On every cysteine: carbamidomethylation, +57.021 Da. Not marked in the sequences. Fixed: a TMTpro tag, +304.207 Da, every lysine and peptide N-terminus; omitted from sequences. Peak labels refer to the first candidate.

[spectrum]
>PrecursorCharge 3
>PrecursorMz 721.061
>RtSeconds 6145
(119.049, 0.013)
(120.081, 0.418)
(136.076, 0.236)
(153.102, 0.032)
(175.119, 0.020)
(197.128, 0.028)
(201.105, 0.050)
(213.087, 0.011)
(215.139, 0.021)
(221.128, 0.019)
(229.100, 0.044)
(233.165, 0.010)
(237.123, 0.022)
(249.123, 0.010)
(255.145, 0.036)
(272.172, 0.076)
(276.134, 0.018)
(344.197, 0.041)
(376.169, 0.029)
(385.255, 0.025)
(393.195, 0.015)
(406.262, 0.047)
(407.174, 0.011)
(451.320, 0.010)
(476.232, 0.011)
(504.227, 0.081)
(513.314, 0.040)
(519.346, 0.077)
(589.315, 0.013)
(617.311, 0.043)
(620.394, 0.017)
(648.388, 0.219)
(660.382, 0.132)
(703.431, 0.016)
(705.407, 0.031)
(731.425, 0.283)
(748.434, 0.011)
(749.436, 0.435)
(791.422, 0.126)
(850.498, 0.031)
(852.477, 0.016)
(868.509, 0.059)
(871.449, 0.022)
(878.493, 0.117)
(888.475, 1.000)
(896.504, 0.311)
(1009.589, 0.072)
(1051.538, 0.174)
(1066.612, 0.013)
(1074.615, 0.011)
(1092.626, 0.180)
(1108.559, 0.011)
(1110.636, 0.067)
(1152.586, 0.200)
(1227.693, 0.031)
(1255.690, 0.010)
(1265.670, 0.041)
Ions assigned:
immonium F: 120.081
immonium Y: 136.076
y1: 175.119
internal-LT-H2O: 197.128
internal-PM-CO: 201.105
internal-LT: 215.139
internal-TF-CO: 221.128
internal-PM: 229.100
internal-TF: 249.123
y2-NH3: 255.145
y2: 272.172
internal-FQ: 276.134
internal-PMF: 376.169
y3: 385.255
b1: 406.262
internal-MFQ: 407.174
internal-PMFQ: 504.227
y4: 513.314
b2: 519.346
internal-PMFQI: 617.311
a3: 620.394
b3: 648.388
y5: 660.382
b4-H2O: 731.425
b4: 749.436
y6: 791.422
a5: 868.509
y7-NH3: 871.449
b5-H2O: 878.493
y7: 888.475
b5: 896.504
b6: 1009.589
y8: 1051.538
b7-H2O: 1092.626
b7: 1110.636
y9: 1152.586
b8-H2O: 1255.690
y10: 1265.670
Putative peptide: TLETFLTYPMFQIPR
Confidence: high, 99%
Elemental formula: C96[13C]7H158N20[15N]2O26S
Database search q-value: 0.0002
Protein match: Ras-specific guanine nucleotide-releasing factor 1 (Rasgrf1, P28818)
Protein's organism: Rattus norvegicus
Observed mass: 2160.161 Da
Stretches of unproven order: none

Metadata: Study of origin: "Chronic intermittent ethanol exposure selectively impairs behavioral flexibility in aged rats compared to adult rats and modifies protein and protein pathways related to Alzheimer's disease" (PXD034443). Source species: Rattus norvegicus. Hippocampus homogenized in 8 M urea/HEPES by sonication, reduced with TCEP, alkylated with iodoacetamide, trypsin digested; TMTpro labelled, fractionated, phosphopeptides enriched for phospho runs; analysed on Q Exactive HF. Recorded for this sample: material: hippocampus; time: young adult (8 weeks old at start); tmt mix: ethanol gavage and water gavage rats; fraction: 22. The protease used was trypsin. Recorded on Q Exactive HF.